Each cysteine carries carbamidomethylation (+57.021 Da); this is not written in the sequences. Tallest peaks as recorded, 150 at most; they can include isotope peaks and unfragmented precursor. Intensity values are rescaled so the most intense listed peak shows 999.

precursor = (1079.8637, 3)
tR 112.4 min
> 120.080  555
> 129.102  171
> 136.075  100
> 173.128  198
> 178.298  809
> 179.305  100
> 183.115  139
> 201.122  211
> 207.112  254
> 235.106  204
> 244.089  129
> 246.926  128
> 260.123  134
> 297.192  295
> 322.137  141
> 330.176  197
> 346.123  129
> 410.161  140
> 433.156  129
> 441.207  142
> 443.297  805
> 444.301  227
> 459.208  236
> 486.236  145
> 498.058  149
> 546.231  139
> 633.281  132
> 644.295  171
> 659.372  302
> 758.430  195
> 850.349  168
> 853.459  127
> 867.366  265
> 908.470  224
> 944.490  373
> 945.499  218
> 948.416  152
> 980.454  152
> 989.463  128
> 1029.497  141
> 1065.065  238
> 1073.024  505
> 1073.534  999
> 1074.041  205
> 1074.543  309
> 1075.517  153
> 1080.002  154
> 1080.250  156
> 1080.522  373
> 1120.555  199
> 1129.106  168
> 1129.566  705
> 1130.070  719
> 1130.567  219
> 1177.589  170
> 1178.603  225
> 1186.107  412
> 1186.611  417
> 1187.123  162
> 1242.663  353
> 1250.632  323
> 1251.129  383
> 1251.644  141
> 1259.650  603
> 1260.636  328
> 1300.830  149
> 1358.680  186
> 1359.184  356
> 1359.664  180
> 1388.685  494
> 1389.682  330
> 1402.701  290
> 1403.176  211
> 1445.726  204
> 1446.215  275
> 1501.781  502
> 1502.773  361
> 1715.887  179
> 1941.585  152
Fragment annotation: 120.080 = imm F | 129.102 = y1-H2O | 173.128 = a2 | 183.115 = b2-H2O | 201.122 = b2 | 207.112 = SF-CO internal | 235.106 = SF internal | 297.192 = PAK internal | 322.137 = SFS internal | 330.176 = b3-H2O | 346.123 = SEE internal | 433.156 = SSEE internal | 443.297 = y4 | 444.301 = y4 iso1 | 459.208 = SEEI internal | 659.372 = y6 | 758.430 = y7 | 867.366 = b8 | 944.490 = y9 | 945.499 = y9 iso1 | 980.454 = b9 | 1029.497 = y19++ | 1073.024 = y20++ | 1073.534 = y10 | 1074.543 = y10 iso1 | 1075.517 = b10-H2O | 1120.555 = y21-H2O++ | 1129.566 = y21++ | 1130.070 = y21++ iso1 | 1130.567 = y21++ iso2 | 1177.589 = y22-NH3++ | 1186.107 = y22++ | 1186.611 = y22++ iso1 | 1187.123 = y22++ iso2 | 1250.632 = y23++ | 1251.129 = y23++ iso1 | 1259.650 = y12 | 1358.680 = y25++ | 1359.184 = y25++ iso1 | 1388.685 = y13 | 1389.682 = y13 iso1 | 1445.726 = y27++ | 1446.215 = y27++ iso1 | 1501.781 = y14 | 1502.773 = y14 iso1 | 1715.887 = y16
Peptide: LSFSSSEEIISNVEN[Deamidated]VLESVEGEVSEPAKK
ID confidence: 55%
Close rivals: LSFSSSEEIISN[Deamidated]VENVLESVEGEVSEPAKK - 40%

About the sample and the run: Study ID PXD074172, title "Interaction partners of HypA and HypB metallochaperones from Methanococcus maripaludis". Sampled organism(s): Methanococcus maripaludis. Sample details: material: Strep-Tactin affinity-purified protein complexes. Digestion protease: trypsin. Acquisition was done on Orbitrap Fusion Lumos.